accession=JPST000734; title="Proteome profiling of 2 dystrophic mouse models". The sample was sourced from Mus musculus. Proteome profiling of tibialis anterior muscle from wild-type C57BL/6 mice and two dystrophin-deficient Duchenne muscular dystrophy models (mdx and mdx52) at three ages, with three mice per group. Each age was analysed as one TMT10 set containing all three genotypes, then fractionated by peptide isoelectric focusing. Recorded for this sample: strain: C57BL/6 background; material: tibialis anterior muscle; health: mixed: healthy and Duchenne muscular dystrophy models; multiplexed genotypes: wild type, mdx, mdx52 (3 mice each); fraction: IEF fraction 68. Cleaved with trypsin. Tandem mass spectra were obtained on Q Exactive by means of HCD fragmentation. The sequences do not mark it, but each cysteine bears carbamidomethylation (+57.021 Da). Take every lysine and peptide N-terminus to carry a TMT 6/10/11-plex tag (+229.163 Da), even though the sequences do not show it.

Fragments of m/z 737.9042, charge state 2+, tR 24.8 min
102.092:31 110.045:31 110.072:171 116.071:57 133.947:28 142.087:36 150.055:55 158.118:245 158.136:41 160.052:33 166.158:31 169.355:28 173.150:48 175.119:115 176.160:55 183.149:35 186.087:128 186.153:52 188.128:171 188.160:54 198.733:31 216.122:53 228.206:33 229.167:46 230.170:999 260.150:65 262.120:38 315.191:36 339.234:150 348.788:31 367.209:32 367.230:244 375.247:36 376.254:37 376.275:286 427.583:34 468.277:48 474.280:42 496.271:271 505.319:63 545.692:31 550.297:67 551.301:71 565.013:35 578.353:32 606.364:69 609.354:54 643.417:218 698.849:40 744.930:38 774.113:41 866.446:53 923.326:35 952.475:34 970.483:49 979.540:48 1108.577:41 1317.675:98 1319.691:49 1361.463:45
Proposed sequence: HEIEMTEK
How sure: 0.98
PTMs: only the fixed ones
Calculated mass: 1473.7903 Da
Error: +2.4 ppm
Matched intensity: 50%
Backbone bonds with an ion: 6 of 7
Species: Mus musculus
Precursor neutral mass: 1473.794 Da
Residues the ladder does not order: E4-M5
Peak identities:
mz,ion
376.275,y(1)
505.319,y(2)
606.364,y(3)
866.446,y(5)
979.540,y(6)
1108.577,y(7)
367.230,b(1)
496.271,b(2)
609.354,b(3)
970.483,b(6)
952.475,b(6)-H2O
339.234,a(1)
468.277,a(2)
110.072,imm H
230.170,cleaved tag